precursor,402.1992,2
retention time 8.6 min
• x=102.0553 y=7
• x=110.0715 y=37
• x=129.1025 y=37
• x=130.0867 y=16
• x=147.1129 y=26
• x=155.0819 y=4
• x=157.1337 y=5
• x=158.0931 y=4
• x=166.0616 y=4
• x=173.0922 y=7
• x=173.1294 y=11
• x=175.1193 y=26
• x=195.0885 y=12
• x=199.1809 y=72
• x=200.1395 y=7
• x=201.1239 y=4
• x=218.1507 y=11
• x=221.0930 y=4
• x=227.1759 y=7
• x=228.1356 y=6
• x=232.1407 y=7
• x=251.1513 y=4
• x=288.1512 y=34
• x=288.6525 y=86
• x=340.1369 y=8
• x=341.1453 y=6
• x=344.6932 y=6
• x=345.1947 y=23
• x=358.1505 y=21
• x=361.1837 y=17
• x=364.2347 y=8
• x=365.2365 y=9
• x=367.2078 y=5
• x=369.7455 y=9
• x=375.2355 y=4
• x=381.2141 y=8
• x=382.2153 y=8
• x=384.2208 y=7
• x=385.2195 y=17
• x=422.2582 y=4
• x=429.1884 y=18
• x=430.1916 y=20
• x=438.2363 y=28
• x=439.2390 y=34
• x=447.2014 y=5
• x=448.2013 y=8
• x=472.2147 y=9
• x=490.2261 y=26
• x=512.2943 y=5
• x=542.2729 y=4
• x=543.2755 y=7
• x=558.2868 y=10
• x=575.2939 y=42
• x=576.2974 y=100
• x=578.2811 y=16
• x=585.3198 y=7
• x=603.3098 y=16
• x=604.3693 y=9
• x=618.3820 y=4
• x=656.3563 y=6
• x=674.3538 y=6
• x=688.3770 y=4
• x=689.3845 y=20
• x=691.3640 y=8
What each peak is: 175.1193 is y1 +R, 232.1407 is y2 +G, 361.1837 is y3 +E, 490.2261 is y4 +E, 603.3098 is y5 +L, 674.3538 is y6 +A, 158.0931 is y1-NH3, 472.2147 is y4-H2O, 102.0553 is a1, 173.0922 is a2
Best candidate: EALEEGR - 0.90
Modified residues: none; Formula: C32H54N10O14; Calculated mass: 802.3821 Da; Precursor mass error: +2.2 ppm; Explained intensity: 12%; Backbone bonds with an ion: 6 of 6; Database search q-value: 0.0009; Source protein: Energy-converting hydrogenase A subunit M (ehaM, Q6LX92); Protein positions: 119-125; Species: Methanococcus maripaludis; Neutral mass: 802.384 Da; Order taken from the database: none
Likely co-fragmented peptide: LIHGYAK/2 at m/z 401.24, with 147.1129 is y1, 218.1507 is y2, 227.1759 is b2, 364.2347 is b3, 381.2141 is y3, 438.2363 is y4, 575.2939 is y5, 688.3770 is y6

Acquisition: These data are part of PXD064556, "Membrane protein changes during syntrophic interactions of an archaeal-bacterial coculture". The study covers Nitratidesulfovibrio vulgaris str. Hildenborough and Methanococcus maripaludis S2. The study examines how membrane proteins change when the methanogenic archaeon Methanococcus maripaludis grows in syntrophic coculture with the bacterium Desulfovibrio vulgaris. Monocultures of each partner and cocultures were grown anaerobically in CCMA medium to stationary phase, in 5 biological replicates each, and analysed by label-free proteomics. The sample: treatment: monoculture; material: whole cells; medium: CCMA medium, anaerobic, 37 °C; time: stationary phase. Digested with trypsin. The spectra come from Orbitrap Exploris 480, and fragmentation was by HCD.